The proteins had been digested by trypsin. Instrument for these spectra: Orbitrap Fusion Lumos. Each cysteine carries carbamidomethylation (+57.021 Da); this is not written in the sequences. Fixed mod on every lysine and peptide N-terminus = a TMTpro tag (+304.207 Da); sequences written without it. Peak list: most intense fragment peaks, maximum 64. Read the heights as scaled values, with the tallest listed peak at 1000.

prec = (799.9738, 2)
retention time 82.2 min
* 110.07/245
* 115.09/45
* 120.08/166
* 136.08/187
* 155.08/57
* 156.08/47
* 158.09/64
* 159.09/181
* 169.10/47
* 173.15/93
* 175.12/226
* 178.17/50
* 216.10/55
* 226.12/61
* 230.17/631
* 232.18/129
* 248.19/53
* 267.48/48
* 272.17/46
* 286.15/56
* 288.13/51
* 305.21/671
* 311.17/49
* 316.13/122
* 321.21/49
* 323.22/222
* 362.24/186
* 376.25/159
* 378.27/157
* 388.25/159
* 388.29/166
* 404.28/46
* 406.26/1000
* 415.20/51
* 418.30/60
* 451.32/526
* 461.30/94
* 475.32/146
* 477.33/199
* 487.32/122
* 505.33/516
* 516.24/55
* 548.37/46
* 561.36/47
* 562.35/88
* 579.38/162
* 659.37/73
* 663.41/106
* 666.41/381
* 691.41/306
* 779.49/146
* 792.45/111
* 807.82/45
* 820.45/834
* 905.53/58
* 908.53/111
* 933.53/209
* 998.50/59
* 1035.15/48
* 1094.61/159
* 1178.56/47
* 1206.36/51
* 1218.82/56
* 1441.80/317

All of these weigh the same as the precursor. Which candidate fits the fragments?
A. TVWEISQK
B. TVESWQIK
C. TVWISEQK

Option A, TVWEISQK. Matched b and y ions stand at 11 for A, 4 for B and 7 for C.

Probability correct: 0.99
Annotated peaks: 406.26 b1, 820.45 b4, 305.21 intact tag, 451.32 y1, 505.33 b2, 666.41 y3, 691.41 b3, 933.53 b5, 477.33 a2, 159.09 Imm-W, 579.38 y2, 1094.61 y6, 378.27 a1, 779.49 y4, 487.32 b2-H2O, 316.13 internal WE, 908.53 y5, 792.45 a4, 663.41 a3, 562.35 y2-NH3, 905.53 a5, 286.15 internal VW, 516.24 internal WEIS, 216.10 internal SQ, 415.20 internal VWE, 288.13 internal WE-CO, 561.36 y2-H2O